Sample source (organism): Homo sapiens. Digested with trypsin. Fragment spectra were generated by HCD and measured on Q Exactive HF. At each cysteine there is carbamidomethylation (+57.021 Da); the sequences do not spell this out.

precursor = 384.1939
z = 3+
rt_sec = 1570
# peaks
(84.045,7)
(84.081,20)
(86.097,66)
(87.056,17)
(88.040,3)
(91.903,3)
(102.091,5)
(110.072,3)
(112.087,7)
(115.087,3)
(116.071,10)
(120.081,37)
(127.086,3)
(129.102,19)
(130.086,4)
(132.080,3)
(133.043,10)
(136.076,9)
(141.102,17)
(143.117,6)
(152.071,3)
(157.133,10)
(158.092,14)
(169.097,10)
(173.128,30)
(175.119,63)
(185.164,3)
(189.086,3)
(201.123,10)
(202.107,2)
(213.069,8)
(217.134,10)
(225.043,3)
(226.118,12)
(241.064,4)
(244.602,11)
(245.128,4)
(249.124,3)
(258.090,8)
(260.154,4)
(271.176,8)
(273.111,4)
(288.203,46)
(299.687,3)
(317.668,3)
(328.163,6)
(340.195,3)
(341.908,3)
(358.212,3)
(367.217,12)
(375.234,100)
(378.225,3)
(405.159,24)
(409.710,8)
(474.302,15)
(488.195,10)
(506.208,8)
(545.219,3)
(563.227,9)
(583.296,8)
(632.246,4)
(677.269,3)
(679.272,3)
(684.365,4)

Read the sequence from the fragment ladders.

The precursor m/z of 384.1939 at charge 3+ translates to a neutral mass of 1149.560 Da.

y series, C-terminal end first, starting from the mass of water plus a proton (19.018):
y1 175.119: +156.101 = R
y2 288.203: +113.084 = L/I
y3 375.234: +87.031 = S
y4 474.302: +99.068 = V
From the last y ion to the intact peptide (MH+): 676.27 = a stretch that the mass alone does not identify

Stepping through the b ions from the N-terminus, beginning from a proton (1.007):
b2 258.090: +257.083 = perhaps C(+57.02) + P, or E + Q (order unknown)
b3 405.159: +147.069 = F
b4 506.208: +101.049 = T
b5 563.227: +57.019 = G
b6 677.269: +114.042 = N

Putting the steps together: <gap 257.083>FTGNVSLR. This is not a full sequence. L = Leu or Ile.

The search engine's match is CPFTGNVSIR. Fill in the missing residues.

257.083 Da is C[Carbamidomethyl]P, whose residues add up to 257.083.
The whole peptide comes to 1149.560 Da, against 1149.560 measured.

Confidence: 0.99
Annotation: 86.097 (immonium L/I) | 87.056 (immonium N) | 112.087 (immonium R-NH3) | 120.081 (immonium F) | 133.043 (a(1)) | 158.092 (y(1)-NH3) | 173.128 (int SI-CO) | 175.119 (y(1)) | 201.123 (int SI) | 217.134 (int PF-CO) | 245.128 (int PF) | 249.124 (int FT) | 258.090 (b(2)) | 271.176 (y(2)-NH3) | 288.203 (y(2)) | 358.212 (y(3)-NH3) | 375.234 (y(3)) | 405.159 (b(3)) | 474.302 (y(4)) | 488.195 (b(4)-H2O) | 506.208 (b(4)) | 545.219 (b(5)-H2O) | 563.227 (b(5)) | 677.269 (b(6))